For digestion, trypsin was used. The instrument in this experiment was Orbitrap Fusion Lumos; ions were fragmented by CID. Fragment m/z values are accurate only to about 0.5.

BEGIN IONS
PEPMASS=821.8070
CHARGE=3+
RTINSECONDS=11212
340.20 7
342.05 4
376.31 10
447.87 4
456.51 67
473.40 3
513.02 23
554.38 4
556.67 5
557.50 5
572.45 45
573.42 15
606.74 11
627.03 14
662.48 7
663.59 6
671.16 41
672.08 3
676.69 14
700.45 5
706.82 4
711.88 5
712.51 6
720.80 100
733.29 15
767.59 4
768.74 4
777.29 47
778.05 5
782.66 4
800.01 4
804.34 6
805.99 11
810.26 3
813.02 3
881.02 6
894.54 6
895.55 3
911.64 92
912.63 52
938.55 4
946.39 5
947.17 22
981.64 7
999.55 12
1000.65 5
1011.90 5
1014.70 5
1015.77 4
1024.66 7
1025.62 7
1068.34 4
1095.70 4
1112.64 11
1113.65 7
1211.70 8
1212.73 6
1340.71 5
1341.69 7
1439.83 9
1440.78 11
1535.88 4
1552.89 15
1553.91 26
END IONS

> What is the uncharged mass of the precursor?
2462.399 Da; that is (m/z − 1.00728) times 3.

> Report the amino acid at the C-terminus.
Residue: lysine (K).

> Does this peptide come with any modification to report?
Yes. The peptide carries the following: a TMT 6/10/11-plex tag on K20.

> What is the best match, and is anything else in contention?
#1 TNILNSEQVIVEVLPNQPVK(tmt), near certain

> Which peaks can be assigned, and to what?
y1 at 376.31 | y3 at 572.45 | y4 at 700.45 | y6 at 911.64 | y6++ at 456.51 | y7 at 1024.66 | y7++ at 513.02 | y9++ at 627.03 | y10++ at 676.69 | y11++ at 733.29 | y12++ at 782.66 | y16++ at 1011.90 | y17++ at 1068.34 | b9 at 999.55 | b10 at 1112.64 | b11 at 1211.70 | b11++ at 606.74 | b12 at 1340.71 | b12++ at 671.16 | b13 at 1439.83 | b13++ at 720.80 | b14 at 1552.89 | b14++ at 777.29 | y3-H2O at 554.38 | y6-NH3 at 894.54 | b14-NH3 at 1535.88 | y3 isotope at 573.42 | y6-NH3 isotope at 895.55 | y6 isotope at 912.63 | b9 isotope at 1000.65 | b10 isotope at 1113.65 | b11 isotope at 1212.73

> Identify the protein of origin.
Structural maintenance of chromosomes flexible hinge domain-containing protein 1 (SMCHD1, A6NHR9), residues 1471 to 1490.

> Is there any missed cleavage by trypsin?
No, none.

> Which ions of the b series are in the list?
b9, b10, b11, b12, b13 and b14.